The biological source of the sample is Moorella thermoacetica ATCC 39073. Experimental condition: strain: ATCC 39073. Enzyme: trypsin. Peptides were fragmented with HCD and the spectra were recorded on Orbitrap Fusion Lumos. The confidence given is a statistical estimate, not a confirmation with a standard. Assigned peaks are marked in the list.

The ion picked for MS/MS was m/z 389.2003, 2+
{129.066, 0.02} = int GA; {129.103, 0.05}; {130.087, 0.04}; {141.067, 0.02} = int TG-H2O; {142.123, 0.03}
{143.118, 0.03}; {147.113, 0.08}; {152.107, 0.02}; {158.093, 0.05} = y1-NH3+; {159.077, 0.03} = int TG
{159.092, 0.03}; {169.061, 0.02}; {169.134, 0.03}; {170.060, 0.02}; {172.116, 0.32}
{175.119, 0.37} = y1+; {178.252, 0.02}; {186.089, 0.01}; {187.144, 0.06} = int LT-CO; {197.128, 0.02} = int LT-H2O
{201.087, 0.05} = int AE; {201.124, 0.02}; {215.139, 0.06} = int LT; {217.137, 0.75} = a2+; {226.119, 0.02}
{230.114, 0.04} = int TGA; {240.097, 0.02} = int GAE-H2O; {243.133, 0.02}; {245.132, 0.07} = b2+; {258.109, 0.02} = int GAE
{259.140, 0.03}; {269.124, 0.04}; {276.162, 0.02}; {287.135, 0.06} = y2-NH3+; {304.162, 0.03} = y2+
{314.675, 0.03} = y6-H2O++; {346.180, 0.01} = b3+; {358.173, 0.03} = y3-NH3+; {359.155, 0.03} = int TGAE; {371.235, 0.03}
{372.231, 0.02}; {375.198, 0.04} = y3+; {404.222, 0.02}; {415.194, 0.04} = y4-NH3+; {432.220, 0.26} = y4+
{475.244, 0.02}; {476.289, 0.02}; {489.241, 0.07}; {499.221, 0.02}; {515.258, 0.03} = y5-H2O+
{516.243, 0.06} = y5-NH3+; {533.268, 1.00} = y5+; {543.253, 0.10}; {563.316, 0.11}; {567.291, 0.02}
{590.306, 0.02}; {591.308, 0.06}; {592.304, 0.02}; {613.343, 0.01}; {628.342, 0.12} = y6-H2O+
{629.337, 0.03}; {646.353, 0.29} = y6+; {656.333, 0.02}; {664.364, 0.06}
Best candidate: MLTGAER
Conf.: firm
Mods: none
Error: +1.3 ppm
Share of listed intensity explained: 71%
Bond coverage: 6 of 6
Measured neutral mass: 776.386 Da
Order taken from the database: none